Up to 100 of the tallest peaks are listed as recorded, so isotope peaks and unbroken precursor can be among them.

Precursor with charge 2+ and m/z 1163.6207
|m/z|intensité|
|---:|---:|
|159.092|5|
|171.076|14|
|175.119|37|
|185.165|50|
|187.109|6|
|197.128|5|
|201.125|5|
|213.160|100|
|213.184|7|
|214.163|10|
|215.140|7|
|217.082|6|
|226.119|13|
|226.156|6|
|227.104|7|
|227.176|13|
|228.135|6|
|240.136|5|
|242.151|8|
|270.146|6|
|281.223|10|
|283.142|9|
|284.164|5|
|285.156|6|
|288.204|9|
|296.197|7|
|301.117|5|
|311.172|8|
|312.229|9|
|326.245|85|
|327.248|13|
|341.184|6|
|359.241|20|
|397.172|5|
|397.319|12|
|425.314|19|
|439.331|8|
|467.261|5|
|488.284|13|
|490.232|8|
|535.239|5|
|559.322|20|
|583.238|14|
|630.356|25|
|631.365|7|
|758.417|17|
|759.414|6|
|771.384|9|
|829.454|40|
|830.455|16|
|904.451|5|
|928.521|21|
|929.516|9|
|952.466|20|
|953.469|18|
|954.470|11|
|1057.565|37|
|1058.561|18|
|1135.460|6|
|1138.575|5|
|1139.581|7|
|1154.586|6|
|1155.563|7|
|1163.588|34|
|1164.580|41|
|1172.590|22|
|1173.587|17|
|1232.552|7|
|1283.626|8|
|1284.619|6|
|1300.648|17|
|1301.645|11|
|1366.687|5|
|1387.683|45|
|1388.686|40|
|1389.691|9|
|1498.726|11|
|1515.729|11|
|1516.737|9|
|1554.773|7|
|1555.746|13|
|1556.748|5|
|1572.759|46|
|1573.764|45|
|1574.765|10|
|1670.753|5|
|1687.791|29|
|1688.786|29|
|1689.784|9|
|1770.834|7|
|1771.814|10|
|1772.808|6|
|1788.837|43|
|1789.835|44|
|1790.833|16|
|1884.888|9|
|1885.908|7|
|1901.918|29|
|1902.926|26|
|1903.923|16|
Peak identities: 175.119 y1, 288.204 y2, 359.241 y3, 488.284 y4, 559.322 y5, 630.356 y6, 758.417 y7, 829.454 y8, 928.521 y9, 1057.565 y10, 1172.590 y11, 1300.648 y12, 1387.683 y13, 1515.729 y14, 1572.759 y15, 1687.791 y16, 1788.837 y17, 1901.918 y18, 213.160 b2, 326.245 b3, 425.314 b4, 1154.586 y11-H2O, 1155.563 y11-NH3, 1283.626 y12-NH3, 1498.726 y14-NH3, 1555.746 y15-NH3, 1670.753 y16-NH3, 1770.834 y17-H2O, 1771.814 y17-NH3, 1884.888 y18-NH3, 185.165 a2, 397.319 a4, 197.128 int. LT-H2O, 215.140 int. LT, 217.082 int. TD, 227.176 int. LL, 301.117 int. DGQ, 439.331 int. LLVL, 214.163 b2 M+1, 327.248 b3 M+1, 631.365 y6 M+1, 759.414 y7 M+1, 830.455 y8 M+1, 929.516 y9 M+1, 1058.561 y10 M+1, 1173.587 y11 M+1, 1284.619 y12-NH3 M+1, 1301.645 y12 M+1, 1388.686 y13 M+1, 1389.691 y13 M+2, 1516.737 y14 M+1, 1556.748 y15-NH3 M+1, 1573.764 y15 M+1, 1574.765 y15 M+2, 1688.786 y16 M+1, 1689.784 y16 M+2, 1772.808 y17-NH3 M+1, 1789.835 y17 M+1, 1790.833 y17 M+2, 1902.926 y18 M+1, 1903.923 y18 M+2
Candidates:
* VLLVLTDGQSQDEVAQAAEALR: confident
Calculated monoisotopic mass: 2325.2176 Da
Precursor error: +4.0 ppm
Intensity explained: 77%
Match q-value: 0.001
From protein: Collagen alpha-6(VI) chain (COL6A6, A6NMZ7)
Residues: 1105-1126
Taxon: Homo sapiens
Observed mass: 2325.227 Da
Specificity: one end was not made by the enzyme

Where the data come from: Sample origin: Homo sapiens. Experimental condition: material: decellularized lung tissue. Enzyme: trypsin. The peptide ions were fragmented by HCD; the mass spectrometer was Orbitrap Fusion Lumos.